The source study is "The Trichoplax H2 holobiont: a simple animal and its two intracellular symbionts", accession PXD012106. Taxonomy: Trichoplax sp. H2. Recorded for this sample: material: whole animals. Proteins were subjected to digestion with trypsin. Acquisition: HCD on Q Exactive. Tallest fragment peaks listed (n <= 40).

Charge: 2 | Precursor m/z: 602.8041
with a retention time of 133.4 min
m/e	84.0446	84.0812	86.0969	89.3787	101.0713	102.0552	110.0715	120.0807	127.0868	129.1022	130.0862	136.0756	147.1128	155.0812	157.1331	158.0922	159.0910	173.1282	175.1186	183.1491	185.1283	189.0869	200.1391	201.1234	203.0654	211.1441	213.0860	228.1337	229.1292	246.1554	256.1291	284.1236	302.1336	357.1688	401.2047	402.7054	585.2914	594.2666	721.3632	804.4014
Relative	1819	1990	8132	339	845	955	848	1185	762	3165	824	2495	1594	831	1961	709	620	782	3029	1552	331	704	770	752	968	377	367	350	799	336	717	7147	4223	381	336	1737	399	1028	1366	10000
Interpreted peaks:
175.1186 y(1)
594.2666 y(5)
804.4014 y(7)
402.7054 y(7)(2+)
203.0654 b(2)
302.1336 b(3)
401.2047 b(4)
158.0922 y(1)-17
284.1236 b(3)-18
183.1491 internal PI-28
211.1441 internal PI
86.0969 immonium L/I
Rank 1: DSVVPITTGC(+57.02)R
Reliability: 0.99
Other possibilities: none
Mods: carbamidomethylation on C10
Formula: C49H85N15O18S
Share of listed intensity explained: 58%
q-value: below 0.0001
Measured neutral mass: 1203.594 Da